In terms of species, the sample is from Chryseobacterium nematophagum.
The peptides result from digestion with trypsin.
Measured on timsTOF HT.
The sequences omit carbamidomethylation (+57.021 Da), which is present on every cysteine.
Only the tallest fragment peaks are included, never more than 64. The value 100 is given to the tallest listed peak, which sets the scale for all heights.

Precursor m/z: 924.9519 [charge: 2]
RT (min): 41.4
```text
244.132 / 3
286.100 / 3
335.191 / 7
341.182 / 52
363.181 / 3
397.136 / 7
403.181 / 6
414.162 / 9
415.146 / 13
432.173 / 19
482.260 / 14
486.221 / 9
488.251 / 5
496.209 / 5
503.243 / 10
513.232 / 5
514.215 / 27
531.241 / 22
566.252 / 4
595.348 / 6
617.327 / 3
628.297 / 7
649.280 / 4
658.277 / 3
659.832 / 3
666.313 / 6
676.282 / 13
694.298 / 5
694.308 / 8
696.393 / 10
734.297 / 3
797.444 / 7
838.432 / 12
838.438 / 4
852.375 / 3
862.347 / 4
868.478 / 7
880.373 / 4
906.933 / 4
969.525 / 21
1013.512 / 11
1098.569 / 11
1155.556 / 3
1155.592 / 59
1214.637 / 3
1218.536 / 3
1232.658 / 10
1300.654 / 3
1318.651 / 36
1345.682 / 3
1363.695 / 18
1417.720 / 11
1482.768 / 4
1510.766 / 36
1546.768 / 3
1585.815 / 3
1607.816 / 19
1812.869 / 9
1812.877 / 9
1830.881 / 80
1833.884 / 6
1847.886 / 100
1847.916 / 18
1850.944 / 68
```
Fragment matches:
mz,ion
335.191,y3 +STK
482.260,y4 +F
595.348,y5 +L
696.393,y6 +T
797.444,y7 +T
868.478,y8 +A
969.525,y9 +T
1098.569,y10 +E
1155.592,y11 +G
1318.651,y12 +Y
659.832,y12^2+
1417.720,y13 +V
1546.768,y14 +E
432.173,b4
531.241,b5 +V
694.308,b6 +Y
880.373,b8 +GE
1300.654,y12-H2O
286.100,b3-NH3
414.162,b4-H2O
415.146,b4-NH3
513.232,b5-H2O
514.215,b5-NH3
734.297,b7-NH3
503.243,a5
666.313,a6
852.375,a8
403.181,internal-SSEV
Best match: QSSEVYGETATTLFSTK
Probability correct: 0.99
Lower-ranked matches: nothing close
Elemental formula: C80H125N19O31; Error: +5.6 ppm; Bonds covered: 12 of 16; Protein match: Glycerol kinase (glpK, A0A3M7TBV5); Protein positions: 219-235; Taxon: Chryseobacterium nematophagum; Residues the ladder does not order: Q1-S3, S15-K17